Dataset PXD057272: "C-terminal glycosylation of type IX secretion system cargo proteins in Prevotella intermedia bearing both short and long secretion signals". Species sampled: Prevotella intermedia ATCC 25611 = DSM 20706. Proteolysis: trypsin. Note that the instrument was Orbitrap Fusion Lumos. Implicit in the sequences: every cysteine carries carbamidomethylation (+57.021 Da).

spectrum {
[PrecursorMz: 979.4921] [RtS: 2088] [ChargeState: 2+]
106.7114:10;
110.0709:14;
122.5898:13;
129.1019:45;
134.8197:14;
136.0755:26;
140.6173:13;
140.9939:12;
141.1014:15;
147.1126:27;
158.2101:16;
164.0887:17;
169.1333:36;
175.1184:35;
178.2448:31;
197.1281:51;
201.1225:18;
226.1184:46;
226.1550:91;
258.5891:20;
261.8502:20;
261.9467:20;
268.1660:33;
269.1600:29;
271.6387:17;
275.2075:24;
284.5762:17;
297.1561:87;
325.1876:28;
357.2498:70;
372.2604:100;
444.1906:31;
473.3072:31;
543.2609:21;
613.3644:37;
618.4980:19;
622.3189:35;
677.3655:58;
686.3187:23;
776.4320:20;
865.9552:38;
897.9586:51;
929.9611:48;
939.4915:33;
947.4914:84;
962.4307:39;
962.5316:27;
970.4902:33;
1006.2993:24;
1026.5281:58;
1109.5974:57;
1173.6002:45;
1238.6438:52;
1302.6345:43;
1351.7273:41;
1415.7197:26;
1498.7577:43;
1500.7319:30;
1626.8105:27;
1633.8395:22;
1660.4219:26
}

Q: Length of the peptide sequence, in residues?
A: Residue count: 18.

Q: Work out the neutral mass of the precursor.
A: In daltons, 1956.970, from (m/z − 1.00728) × 2.

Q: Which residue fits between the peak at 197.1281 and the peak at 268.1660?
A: The distance between the peaks is 71.0379, which fits the residue mass of alanine (A), 71.0371.

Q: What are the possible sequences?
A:
1) VPAGAM(+15.99)LEFSYVGM(+15.99)TPKK (99%)

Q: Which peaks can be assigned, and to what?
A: 129.1019 y1-H2O, 136.0755 immonium Y, 147.1126 y1, 169.1333 a2, 197.1281 b2, 226.1184 int(PAG), 268.1660 b3, 275.2075 y2, 297.1561 int(PAGA), 325.1876 b4, 372.2604 y3, 444.1906 int(PAGAM(+15.99)), 473.3072 y4, 543.2609 b6, 613.3644 y6-CH4SO, 677.3655 y6, 776.4320 y7, 897.9586 y17-CH4SO++, 929.9611 y17++, 939.4915 y8, 947.4914 precursor-CH4SO++, 962.5316 y9-CH4SO, 970.4902 precursor-H2O++, 1026.5281 y9, 1109.5974 y10-CH4SO, 1173.6002 y10, 1238.6438 y11-CH4SO, 1302.6345 y11, 1351.7273 y12-CH4SO, 1415.7197 y12, 1498.7577 y13-CH4SO, 1626.8105 y15-CH4SO